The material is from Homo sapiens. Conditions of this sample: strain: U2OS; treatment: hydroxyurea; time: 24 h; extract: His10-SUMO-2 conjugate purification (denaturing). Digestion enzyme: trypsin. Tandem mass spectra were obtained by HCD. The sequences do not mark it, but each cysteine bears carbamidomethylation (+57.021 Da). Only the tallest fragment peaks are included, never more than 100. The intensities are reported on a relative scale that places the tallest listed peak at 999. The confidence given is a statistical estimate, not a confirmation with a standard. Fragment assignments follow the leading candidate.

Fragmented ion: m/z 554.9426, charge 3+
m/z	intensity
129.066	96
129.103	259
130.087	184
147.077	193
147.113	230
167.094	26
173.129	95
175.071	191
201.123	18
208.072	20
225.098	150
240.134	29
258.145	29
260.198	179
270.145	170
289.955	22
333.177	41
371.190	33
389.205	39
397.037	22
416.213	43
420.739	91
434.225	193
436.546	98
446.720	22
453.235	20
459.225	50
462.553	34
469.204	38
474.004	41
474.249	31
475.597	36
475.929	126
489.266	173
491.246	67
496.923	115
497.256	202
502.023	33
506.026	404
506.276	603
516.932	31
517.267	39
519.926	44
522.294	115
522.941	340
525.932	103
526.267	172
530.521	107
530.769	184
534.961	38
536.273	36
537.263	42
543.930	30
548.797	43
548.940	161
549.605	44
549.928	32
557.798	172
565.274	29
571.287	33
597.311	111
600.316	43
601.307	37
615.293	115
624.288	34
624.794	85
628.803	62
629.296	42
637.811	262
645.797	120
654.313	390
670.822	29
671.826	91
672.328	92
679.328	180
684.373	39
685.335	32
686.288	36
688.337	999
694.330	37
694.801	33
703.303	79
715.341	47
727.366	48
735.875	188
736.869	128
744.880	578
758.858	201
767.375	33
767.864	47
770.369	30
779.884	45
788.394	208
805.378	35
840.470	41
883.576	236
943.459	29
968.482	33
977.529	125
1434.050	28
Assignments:
* 147.11 = y1
* 333.18 = y3
* 167.09 = y3^2+
* 434.23 = y4
* 571.29 = y5
* 684.37 = y6
* 840.47 = y7
* 420.74 = y7^2+
* 977.53 = y8
* 489.27 = y8^2+
* 557.80 = y9^2+
* 637.81 = y10^2+
* 688.34 = y11^2+
* 459.23 = y11^3+
* 744.88 = y12^2+
* 496.92 = y12^3+
* 788.39 = y13^2+
* 525.93 = y13^3+
* 175.07 = b2
* 389.21 = b4
* 686.29 = b6
* 758.86 = b13^2+
* 129.10 = y1-18
* 130.09 = y1-17
* 258.15 = y2-18
* 416.21 = y4-18
* 548.80 = y9-18^2+
* 628.80 = y10-18^2+
* 629.30 = y10-17^2+
* 679.33 = y11-18^2+
* 735.88 = y12-18^2+
* 779.88 = y13-17^2+
* 270.15 = b3-18
* 371.19 = b4-18
* 685.34 = b12-18^2+
* 147.08 = a2
* 548.94 = precursor-18^3+
* 173.13 = internal-SL-28
* 201.12 = internal-SL
* 497.26 = y12^3+ isotope
* 526.27 = y13^3+ isotope
Ranking: {"SSLTCHHRLHTGEK": "99%"}
Modifications: only the fixed ones | Chemical formula: C68H111N25O22S | Calculated mass: 1661.8056 Da | Precursor error: +0.2 ppm | Explained intensity: 54% | Observed mass: 1661.806 Da | Order taken from the database: G12-E13